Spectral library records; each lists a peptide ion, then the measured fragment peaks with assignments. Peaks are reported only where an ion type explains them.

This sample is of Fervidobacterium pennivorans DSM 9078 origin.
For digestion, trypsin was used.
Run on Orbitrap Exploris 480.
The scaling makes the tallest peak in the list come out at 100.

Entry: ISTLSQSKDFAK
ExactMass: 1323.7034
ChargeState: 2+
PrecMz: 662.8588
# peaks
129.102:44 [y1-H2O]; 130.086:21 [y1-NH3]; 147.113:47 [y1]; 171.077:5 [ST-H2O internal]; 173.128:62 [a2]
183.113:12 [b2-H2O]; 187.144:24 [TL-CO internal]; 189.087:8 [ST internal]; 200.141:4 [y2-H2O]; 201.123:31 [b2]
215.139:11 [TL internal]; 216.099:4 [SQ internal]; 218.150:14 [y2]; 284.161:64 [b3-H2O]; 302.172:15 [b3]
365.218:18 [y3]; 397.246:4 [b4-H2O]; 455.734:17 [y8^2+]; 462.239:4 [y4-H2O]; 480.245:10 [y4]
512.278:15 [y9^2+]; 553.796:18 [y10-H2O^2+]; 562.802:21 [y10^2+]; 597.310:7 [y11-H2O^2+]; 606.316:38 [y11^2+]
608.342:9 [y5]; 630.345:6 [b6]; 653.849:5 [p-H2O^2+]; 695.372:25 [y6]; 805.417:5 [y7-H2O]
806.405:12 [y7-NH3]; 823.429:18 [y7]; 892.457:6 [y8-H2O]; 893.439:5 [y8-NH3]; 910.461:100 [y8]
960.497:9 [b9]; 1023.547:30 [y9]; 1106.580:4 [y10-H2O]; 1107.568:7 [b10]; 1124.591:30 [y10]
1211.623:24 [y11]
Conf.: very high, 99%

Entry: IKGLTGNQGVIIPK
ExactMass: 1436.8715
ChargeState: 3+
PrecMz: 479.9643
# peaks
129.102:64 [y1-H2O]; 130.086:6 [y1-NH3]; 141.102:2 [b3-H2O^2+]; 147.113:15 [y1]; 226.156:13 [y2-H2O]
242.186:5 [b2]; 244.165:100 [y2]; 270.180:9 [GVI internal]; 273.120:4 [TGN internal]; 357.251:12 [y3]
406.740:6 [b8^2+]; 470.333:12 [y4]; 569.403:5 [y5]; 570.362:4 [b6]; 626.421:13 [y6]
684.397:6 [b7]; 737.454:3 [y7-NH3]; 852.459:5 [b9-NH3]; 869.490:3 [b9]; 968.538:4 [b10]
Conf.: very high, 99%